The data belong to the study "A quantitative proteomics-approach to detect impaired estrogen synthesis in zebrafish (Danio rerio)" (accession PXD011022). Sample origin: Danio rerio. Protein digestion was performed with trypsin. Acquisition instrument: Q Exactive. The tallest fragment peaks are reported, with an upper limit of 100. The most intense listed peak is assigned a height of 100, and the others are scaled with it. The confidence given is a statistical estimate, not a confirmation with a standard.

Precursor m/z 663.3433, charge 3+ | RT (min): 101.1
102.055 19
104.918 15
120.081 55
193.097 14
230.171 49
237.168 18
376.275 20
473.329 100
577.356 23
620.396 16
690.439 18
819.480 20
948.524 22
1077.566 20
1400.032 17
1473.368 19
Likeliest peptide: [TMT6plex]-FSILEEEC[Carbamidomethyl]MFPK[TMT6plex] - 0.99
Calculated mass: 1987.0201 Da | Precursor mass error: -6.0 ppm | Matched intensity: 85% | Observed mass: 1987.008 Da | Cleavage: one end was not made by the enzyme | Residues whose order the peaks leave open: F1-I3, C8-M9
Assigned peaks: imm E (102.06), imm F (120.08), tag ion (230.17), y2^2 (237.17), y1 (376.28), y2 (473.33), b3 (577.36), y3 (620.40), b4 (690.44), b5 (819.48), b6 (948.52), b7 (1077.57)